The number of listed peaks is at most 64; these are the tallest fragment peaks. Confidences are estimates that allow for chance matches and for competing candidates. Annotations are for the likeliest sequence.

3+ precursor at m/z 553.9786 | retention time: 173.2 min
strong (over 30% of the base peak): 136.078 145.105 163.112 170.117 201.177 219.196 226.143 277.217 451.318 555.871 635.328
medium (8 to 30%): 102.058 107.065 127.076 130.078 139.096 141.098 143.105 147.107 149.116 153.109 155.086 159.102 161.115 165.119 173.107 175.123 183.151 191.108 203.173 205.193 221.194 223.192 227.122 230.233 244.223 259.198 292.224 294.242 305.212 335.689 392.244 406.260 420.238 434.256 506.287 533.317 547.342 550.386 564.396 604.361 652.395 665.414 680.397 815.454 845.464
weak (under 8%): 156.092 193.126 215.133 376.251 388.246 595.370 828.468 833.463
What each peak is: 451.318 is y1 +K[iTRAQ8plex]; 652.395 is y3 +SN; 815.454 is y4 +Y; 392.244 is b1 +[iTRAQ8plex]-S; 506.287 is b2 +N; 635.328 is b3 +E; 845.464 is b5 +PI; 305.212 is tag ion
Proposed peptide: [iTRAQ8plex]-SNEPIYSNK[iTRAQ8plex] (very strong, 98%)
Modifications: an iTRAQ 8-plex tag on the N-terminus and an iTRAQ 8-plex tag on K9 | Chemical formula: C59[13C]14H118N18[15N]2O23 | Error: +3.0 ppm | Cleavages seen: 6 of 8 | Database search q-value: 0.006 | Stretches of unproven order: P4-I5, S7-N8

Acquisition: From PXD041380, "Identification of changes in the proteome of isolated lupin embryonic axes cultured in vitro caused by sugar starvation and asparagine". The study's record names Lupinus albus and Lupinus mutabilis. The study asks how sugar starvation and asparagine feeding change the proteome of lupin embryonic axes, with a focus on lipid breakdown, peroxisomes and autophagy. Embryonic axes of white lupin and Andean lupin were isolated from imbibed seeds and cultured for 96 h in the dark on Heller medium with or without 60 mM sucrose, each with or without 35 mM asparagine. Proteins were compared by multiplexed iTRAQ labelling in three independent experiments. Recorded for this sample: material: embryonic axes; time: 96 h in vitro culture; medium: Heller medium. Enzymatic digestion was performed using trypsin. Recorded on Q Exactive.